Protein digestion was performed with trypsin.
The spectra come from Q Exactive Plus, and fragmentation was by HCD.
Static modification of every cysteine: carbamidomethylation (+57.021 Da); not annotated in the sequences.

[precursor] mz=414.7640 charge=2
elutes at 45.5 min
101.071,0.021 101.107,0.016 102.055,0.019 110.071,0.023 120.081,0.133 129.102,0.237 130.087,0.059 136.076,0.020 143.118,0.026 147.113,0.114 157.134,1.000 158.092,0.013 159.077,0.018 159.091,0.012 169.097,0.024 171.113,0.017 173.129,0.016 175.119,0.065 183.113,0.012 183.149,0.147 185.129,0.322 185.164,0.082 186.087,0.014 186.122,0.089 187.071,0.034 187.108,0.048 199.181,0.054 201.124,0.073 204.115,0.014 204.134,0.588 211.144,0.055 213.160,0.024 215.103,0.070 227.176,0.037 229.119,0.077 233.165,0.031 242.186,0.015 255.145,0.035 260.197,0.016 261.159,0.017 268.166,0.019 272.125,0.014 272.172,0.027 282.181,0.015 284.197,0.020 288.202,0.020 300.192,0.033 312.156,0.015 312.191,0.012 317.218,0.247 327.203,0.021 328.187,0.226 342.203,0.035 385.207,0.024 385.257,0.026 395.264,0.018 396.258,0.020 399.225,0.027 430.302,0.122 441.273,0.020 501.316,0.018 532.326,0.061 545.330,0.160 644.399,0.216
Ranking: {"ADLVILGK": "uncertain", "AIE[Methyl]LALGK": "outside chance"}
Different peptides fit this precursor.
Observed mass: 827.513 Da
Ions assigned, assuming the first: 204.134 -> y2; 317.218 -> y3; 129.102 -> y1-H2O; 328.187 -> internal DLV; 430.302 -> y4; 147.113 -> y1; 186.122 -> y2-H2O; 130.087 -> y1-NH3; 187.108 -> y2-NH3; 187.071 -> b2; 300.192 -> y3-NH3; 399.225 -> b4; 441.273 -> internal DLVI; 284.197 -> internal ILG; 159.077 -> a2; 101.107 -> K immonium